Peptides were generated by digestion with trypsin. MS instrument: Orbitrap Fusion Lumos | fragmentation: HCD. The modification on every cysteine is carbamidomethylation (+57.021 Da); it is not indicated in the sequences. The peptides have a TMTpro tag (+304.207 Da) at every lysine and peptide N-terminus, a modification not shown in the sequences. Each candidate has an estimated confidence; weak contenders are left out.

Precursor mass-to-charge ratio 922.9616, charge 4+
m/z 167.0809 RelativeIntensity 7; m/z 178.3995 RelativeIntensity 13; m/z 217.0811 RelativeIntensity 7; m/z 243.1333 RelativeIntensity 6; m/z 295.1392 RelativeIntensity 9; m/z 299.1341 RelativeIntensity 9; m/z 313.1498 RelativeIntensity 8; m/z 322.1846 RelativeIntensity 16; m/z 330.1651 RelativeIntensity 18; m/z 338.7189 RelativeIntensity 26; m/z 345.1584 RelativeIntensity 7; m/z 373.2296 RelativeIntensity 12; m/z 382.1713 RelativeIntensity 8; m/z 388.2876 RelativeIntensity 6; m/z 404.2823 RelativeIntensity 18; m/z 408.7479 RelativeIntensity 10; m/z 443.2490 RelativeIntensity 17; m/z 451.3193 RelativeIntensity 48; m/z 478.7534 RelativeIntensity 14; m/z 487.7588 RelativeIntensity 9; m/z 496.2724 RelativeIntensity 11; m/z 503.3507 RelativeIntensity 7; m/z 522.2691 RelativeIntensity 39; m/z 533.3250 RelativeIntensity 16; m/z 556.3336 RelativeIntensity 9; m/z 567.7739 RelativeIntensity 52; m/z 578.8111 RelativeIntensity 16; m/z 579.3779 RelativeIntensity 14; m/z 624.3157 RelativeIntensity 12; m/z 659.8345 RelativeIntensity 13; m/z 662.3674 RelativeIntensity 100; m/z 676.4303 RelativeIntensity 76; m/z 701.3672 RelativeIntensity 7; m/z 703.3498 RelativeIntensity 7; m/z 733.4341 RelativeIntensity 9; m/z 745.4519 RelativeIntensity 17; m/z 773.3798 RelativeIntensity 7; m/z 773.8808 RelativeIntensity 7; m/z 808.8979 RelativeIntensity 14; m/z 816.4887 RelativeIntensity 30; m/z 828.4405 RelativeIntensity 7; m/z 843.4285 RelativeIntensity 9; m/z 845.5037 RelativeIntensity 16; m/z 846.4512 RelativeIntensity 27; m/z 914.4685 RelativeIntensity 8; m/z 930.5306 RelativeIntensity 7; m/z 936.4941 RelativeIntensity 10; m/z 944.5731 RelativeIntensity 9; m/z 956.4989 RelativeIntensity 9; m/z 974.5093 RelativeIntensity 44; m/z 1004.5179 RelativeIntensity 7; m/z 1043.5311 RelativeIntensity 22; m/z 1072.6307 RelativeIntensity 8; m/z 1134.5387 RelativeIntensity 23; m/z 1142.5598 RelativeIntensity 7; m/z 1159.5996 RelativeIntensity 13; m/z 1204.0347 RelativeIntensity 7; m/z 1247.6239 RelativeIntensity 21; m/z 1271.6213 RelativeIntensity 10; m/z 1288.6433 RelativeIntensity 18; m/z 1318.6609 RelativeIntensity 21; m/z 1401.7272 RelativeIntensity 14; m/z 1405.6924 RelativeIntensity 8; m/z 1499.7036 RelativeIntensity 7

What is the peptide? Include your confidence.
VEEPSQCLASGTAISELIIEDNNAS(+79.97)PQK (99%)

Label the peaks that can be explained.
y1 = 451.3193, y2 = 579.3779, y3 = 676.4303, y3++ = 338.7189, y4 = 843.4285, y5 = 914.4685, y7 = 1142.5598, y10 = 1499.7036, b1 = 404.2823, b2 = 533.3250, b3 = 662.3674, b5 = 846.4512, b6 = 974.5093, b7 = 1134.5387, b8 = 1247.6239, b9 = 1318.6609, b10 = 1405.6924, y4-H3PO4 = 745.4519, y4-H3PO4++ = 373.2296, y5-H3PO4 = 816.4887, y5-H3PO4++ = 408.7479, y6-H3PO4 = 930.5306, y8-H3PO4 = 1159.5996, y9-H3PO4 = 1288.6433, y10-H3PO4 = 1401.7272, y10-H3PO4++ = 701.3672, b5-H2O = 828.4405, b6-H2O = 956.4989, int(SE) = 217.0811, int(EL) = 243.1333, int(PSQ-H2O) = 295.1392, int(PSQ) = 313.1498, int(ISE) = 330.1651, int(CLA) = 345.1584, int(ISEL) = 443.2490

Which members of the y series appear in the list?
y1, y2, y3, y4, y5, y7 and y10.